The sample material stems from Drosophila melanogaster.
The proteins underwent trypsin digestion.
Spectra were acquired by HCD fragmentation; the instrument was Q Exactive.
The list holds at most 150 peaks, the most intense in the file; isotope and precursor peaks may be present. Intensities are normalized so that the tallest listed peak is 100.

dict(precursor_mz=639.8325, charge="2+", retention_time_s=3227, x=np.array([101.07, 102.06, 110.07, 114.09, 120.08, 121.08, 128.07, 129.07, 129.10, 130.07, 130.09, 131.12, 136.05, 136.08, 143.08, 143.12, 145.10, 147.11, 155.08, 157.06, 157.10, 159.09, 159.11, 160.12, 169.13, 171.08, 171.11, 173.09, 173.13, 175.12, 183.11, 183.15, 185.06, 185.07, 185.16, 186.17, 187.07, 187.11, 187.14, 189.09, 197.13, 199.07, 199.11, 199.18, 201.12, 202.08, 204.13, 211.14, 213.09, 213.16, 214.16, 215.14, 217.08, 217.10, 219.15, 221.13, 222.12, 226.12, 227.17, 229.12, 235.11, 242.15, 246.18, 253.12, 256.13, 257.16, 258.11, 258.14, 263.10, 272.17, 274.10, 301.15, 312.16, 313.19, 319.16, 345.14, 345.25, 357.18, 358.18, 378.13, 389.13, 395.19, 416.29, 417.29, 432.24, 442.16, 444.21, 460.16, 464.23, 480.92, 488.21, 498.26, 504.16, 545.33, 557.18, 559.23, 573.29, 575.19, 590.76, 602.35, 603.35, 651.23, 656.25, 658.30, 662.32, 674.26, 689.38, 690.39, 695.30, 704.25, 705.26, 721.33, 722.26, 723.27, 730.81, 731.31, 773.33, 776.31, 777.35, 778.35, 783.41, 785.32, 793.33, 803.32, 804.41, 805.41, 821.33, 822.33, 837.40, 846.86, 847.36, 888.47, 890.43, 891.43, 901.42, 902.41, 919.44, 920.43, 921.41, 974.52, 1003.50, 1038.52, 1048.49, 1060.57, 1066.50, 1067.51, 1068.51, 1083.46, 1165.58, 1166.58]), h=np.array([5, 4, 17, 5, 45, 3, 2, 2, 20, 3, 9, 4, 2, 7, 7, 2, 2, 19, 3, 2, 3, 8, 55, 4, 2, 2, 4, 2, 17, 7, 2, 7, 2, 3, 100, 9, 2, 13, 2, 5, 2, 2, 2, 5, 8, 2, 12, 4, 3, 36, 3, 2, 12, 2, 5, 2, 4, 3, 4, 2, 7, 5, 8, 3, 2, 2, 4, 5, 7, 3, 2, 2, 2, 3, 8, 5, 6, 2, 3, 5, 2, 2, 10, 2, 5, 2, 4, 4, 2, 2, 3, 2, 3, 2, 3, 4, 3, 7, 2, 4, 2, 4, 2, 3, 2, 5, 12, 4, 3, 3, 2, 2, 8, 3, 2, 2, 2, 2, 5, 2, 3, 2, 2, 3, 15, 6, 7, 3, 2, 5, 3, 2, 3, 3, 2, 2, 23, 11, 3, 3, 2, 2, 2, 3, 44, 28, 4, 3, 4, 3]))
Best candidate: IVFDDSGEAVVK
Est. probability: 0.99
Lower-ranked matches: none in contention
Mods: none
Chemical formula: C57H91N13O20
Calculated monoisotopic mass: 1277.6503 Da
Error: +0.1 ppm
Bond coverage: 11 of 11
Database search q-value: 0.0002
Protein's organism: Drosophila melanogaster
What each peak is: 102.06 (imm E), 120.08 (imm F), 121.08 (imm F M+1), 129.10 (y1-H2O), 130.09 (y1-NH3), 143.12 (internal AV-CO), 147.11 (y1), 171.11 (internal AV), 185.16 (a2), 186.17 (a2 M+1), 187.07 (internal GE), 213.16 (b2), 214.16 (b2 M+1), 235.11 (internal FD-CO), 246.18 (y2), 258.11 (internal GEA), 263.10 (internal FD), 274.10 (internal SGE), 345.25 (y3), 357.18 (internal GEAV), 378.13 (internal FDD), 389.13 (internal DSGE), 416.29 (y4), 417.29 (y4 M+1), 545.33 (y5), 602.35 (y6), 603.35 (y6 M+1), 689.38 (y7), 690.39 (y7 M+1), 804.41 (y8), 805.41 (y8 M+1), 901.42 (y9-H2O), 902.41 (y9-NH3), 919.44 (y9), 920.43 (y9 M+1), 1048.49 (y10-H2O), 1066.50 (y10), 1067.51 (y10 M+1), 1068.51 (y10 M+2), 1165.58 (y11), 1166.58 (y11 M+1)